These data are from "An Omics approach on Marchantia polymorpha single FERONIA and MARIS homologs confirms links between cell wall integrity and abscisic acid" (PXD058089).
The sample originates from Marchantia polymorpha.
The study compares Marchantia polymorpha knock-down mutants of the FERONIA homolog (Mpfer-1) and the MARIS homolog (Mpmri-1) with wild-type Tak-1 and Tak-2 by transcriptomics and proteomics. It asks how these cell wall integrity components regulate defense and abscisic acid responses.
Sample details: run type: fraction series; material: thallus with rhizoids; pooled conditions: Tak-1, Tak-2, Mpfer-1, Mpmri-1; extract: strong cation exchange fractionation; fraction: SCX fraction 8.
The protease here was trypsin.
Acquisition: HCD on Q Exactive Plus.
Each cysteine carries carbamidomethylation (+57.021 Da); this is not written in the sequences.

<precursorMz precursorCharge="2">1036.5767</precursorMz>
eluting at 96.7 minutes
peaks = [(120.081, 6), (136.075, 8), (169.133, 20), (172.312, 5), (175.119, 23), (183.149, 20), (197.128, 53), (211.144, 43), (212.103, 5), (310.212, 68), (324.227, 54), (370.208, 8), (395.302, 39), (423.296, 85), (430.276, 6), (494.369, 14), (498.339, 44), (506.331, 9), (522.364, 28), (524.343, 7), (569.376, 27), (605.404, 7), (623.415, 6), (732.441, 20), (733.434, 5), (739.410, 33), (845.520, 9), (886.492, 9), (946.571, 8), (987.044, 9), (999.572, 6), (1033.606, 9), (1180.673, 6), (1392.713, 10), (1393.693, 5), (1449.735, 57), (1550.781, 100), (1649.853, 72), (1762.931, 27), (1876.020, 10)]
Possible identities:
1. VPIIVTGN[-17.0265]DFSTLYAPLIR [0.75]
Neutral mass: 2071.139 Da
Assigned peaks: F immonium = 120.081 | Y immonium = 136.075 | a2 = 169.133 | y1 = 175.119 | int PI-CO = 183.149 | b2 = 197.128 | int PI = 211.144 | b3 = 310.212 | int PII = 324.227 | a4 = 395.302 | b4 = 423.296 | a5 = 494.369 | y4 = 498.339 | b5 = 522.364 | int PIIVT = 524.343 | y5 = 569.376 | b6-H2O = 605.404 | b6 = 623.415 | y6 = 732.441 | y7 = 845.520 | y8 = 946.571 | y18(2+) = 987.044 | y9 = 1033.606 | y10 = 1180.673 | y12 = 1392.713 | y13 = 1449.735 | y14 = 1550.781 | y15 = 1649.853 | y16 = 1762.931 | y17 = 1876.020